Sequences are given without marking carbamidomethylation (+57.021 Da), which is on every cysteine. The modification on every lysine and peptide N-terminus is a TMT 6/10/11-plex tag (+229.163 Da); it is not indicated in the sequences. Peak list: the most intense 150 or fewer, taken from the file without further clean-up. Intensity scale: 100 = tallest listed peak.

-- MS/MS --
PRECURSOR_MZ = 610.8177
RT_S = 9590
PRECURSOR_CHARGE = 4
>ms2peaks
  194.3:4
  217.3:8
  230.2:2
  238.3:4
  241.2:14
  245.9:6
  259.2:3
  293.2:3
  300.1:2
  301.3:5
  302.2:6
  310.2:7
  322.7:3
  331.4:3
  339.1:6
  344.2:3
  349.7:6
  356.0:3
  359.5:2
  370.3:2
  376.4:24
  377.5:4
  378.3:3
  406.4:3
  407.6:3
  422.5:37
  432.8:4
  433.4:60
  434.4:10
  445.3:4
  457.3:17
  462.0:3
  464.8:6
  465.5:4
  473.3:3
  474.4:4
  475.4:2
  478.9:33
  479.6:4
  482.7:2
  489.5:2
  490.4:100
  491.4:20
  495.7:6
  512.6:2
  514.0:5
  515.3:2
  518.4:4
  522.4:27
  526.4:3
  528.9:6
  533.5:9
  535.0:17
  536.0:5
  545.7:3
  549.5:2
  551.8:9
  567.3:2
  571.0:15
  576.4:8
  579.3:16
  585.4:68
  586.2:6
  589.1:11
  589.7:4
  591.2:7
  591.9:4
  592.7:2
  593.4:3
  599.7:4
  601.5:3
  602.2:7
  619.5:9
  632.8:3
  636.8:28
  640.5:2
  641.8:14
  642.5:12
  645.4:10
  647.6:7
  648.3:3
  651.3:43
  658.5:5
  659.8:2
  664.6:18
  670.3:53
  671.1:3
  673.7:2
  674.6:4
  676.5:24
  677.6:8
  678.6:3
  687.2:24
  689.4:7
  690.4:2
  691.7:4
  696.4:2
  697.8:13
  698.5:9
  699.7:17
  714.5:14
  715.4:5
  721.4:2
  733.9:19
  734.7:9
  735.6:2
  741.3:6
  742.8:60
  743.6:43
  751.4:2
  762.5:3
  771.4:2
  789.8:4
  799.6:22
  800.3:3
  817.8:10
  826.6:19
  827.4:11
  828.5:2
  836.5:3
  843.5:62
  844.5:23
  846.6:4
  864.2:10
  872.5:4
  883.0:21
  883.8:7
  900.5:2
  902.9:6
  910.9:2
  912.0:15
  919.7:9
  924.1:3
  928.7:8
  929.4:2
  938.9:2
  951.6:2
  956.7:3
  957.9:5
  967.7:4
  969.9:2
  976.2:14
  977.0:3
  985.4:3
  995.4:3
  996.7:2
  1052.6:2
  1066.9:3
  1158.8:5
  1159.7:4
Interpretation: NLQEEISDLTEQLGEGGK and a sodium ion in place of a proton (+21.982 Da), position not fixed by the fragments (prob. 90%)
Protein match: Myosin-6 (Myh6, Q02566)
Residues: 1506-1523
Organism: Mus musculus
Neutral mass: 2439.242 Da
Fragment ions: 217.3 is y2++ | 344.2 is b1 | 376.4 is y1 | 377.5 is y1 iso1 | 422.5 is b5++ | 433.4 is y2 | 434.4 is y2 iso1 | 457.3 is b2 | 478.9 is b6++ | 490.4 is y3 | 491.4 is y3 iso1 | 535.0 is y8++ | 576.4 is y9-H2O++ | 585.4 is b3 or y9++ | 619.5 is y4 | 641.8 is y10++ | 676.5 is y5 | 677.6 is y5 iso1 | 687.2 is b10++ | 699.7 is y11++ | 714.5 is b4 | 715.4 is b4 iso1 | 742.8 is y12++ | 799.6 is y13++ | 826.6 is b12++ or b5-NH3 | 843.5 is b5 | 844.5 is b5 iso1 | 864.2 is y14++ | 883.0 is b13++ | 919.7 is y15-H2O++ | 928.7 is y15++ | 976.2 is b15++

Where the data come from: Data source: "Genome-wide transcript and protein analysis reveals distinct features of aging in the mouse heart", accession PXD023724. This sample is of Mus musculus origin. Experimental condition: strain: Diversity Outbred; material: heart; mixed in run: 10 mice of ages 6, 12 and 18 months, both sexes. The protein sample was treated with trypsin for digestion. Acquisition: CID on Orbitrap Fusion. Fragment tolerance: 0.5 m/z.